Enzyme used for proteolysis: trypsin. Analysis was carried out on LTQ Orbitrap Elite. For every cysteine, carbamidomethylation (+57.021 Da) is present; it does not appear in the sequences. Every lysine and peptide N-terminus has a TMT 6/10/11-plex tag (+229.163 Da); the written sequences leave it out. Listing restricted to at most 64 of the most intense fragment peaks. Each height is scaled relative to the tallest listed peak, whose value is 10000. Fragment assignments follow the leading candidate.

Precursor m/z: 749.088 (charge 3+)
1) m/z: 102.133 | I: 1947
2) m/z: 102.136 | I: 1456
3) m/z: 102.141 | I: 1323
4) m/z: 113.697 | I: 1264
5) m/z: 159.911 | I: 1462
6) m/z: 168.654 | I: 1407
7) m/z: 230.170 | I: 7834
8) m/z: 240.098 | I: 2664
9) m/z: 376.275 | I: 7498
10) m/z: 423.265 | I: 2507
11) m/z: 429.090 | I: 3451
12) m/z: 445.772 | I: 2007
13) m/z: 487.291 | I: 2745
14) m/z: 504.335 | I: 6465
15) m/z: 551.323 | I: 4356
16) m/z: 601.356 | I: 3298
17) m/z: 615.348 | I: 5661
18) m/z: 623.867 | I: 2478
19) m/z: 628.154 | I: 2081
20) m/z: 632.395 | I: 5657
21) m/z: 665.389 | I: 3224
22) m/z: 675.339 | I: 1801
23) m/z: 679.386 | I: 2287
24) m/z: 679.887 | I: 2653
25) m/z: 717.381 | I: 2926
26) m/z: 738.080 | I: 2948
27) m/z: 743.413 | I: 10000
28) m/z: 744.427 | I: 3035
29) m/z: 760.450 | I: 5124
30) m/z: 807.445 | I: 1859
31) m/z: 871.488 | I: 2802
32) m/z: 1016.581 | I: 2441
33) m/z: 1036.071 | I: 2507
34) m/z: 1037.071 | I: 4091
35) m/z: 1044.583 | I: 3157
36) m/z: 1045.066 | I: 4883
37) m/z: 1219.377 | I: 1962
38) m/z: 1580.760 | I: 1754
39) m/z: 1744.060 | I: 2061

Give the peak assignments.
743.413 = b8++ | 230.170 = whole tag | 376.275 = y1+ | 504.335 = y2+ | 615.348 = b6++ | 632.395 = y3+ | 760.450 = y4+ | 551.323 = b5++ | 871.488 = y5-NH3+ | 487.291 = b4++ | 679.887 = b7++ M+1 | 423.265 = b3++ | 1016.581 = y6+ | 679.386 = b7++ | 807.445 = b9++

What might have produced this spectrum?
EKEQQQQQQQQK
Conf.: very high
Other candidates: n/a